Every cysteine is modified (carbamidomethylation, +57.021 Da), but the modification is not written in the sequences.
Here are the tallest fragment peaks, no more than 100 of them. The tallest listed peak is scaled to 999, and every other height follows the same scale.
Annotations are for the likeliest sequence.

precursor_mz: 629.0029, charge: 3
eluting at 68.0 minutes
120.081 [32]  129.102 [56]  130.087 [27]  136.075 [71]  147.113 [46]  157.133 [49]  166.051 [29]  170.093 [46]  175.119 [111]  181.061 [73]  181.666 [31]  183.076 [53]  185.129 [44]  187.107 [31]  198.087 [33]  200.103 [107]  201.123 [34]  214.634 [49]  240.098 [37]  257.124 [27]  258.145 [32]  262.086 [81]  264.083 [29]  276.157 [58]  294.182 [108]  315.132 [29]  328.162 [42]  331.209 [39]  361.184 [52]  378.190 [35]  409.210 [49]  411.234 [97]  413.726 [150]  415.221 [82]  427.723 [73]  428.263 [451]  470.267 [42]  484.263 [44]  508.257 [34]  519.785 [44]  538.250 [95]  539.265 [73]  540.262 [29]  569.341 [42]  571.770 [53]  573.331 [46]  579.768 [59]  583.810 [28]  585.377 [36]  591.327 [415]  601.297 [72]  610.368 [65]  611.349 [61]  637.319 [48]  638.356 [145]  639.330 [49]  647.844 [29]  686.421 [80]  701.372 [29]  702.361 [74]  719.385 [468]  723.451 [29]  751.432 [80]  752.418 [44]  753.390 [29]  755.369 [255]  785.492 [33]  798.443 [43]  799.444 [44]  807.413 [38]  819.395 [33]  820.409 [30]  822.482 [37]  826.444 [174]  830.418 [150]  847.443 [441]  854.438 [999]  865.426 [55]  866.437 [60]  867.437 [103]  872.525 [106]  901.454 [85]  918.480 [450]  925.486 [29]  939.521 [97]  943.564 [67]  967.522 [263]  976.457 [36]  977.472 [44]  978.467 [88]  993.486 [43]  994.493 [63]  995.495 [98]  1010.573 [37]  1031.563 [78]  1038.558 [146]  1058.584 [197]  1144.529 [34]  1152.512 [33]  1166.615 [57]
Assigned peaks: 175.119: y1; 331.209: y3; 428.263: y4; 214.634: y4 2+; 591.327: y5; 719.385: y6; 847.443: y7; 918.480: y8; 1031.563: y9; 601.297: b5; 755.369: b7; 378.190: b7 2+; 854.438: b8; 427.723: b8 2+; 967.522: b9; 484.263: b9 2+; 1038.558: b10; 519.785: b10 2+; 1166.615: b11; 583.810: b11 2+; 647.844: b12 2+; 411.234: y4-NH3; 702.361: y6-NH3; 830.418: y7-NH3; 901.454: y8-NH3; 826.444: y15-NH3 2+; 639.330: b12-NH3 2+; 939.521: a9; 157.133: int. IA-CO; 185.129: int. IA; 200.103: int. AQ; 257.124: int. QQ; 328.162: int. AQQ; 136.075: immonium Y
Sequences that fit:
* TDIRDPGVIAQQYPGVR, probability 0.99
Modifications: none; Calculated mass: 1883.9854 Da; Mass error: +0.8 ppm; Matched intensity: 61%; Backbone bonds with an ion: 10 of 16; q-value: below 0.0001; Source protein: Mycoketide-CoA synthase (pks12, I6XD69); Protein's organism: Mycobacterium tuberculosis; Measured neutral mass: 1883.987 Da; Order not fixed by the main ion series: T1-D5, P6-G7, G15-V16
Looks chimeric with: NM[Oxidation]QDLVEDFK (2+, m/z 627.79): 147.113: y1; 262.086: b2; 294.182: y2; 409.210: y3; 538.250: y4; 637.319: y5; 865.426: y7; 993.486: y8

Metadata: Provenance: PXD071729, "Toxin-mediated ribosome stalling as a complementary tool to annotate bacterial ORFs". Organism(s): Mycobacterium tuberculosis H37Rv. The proteins were cleaved with trypsin. Instrument for these spectra: Orbitrap Eclipse.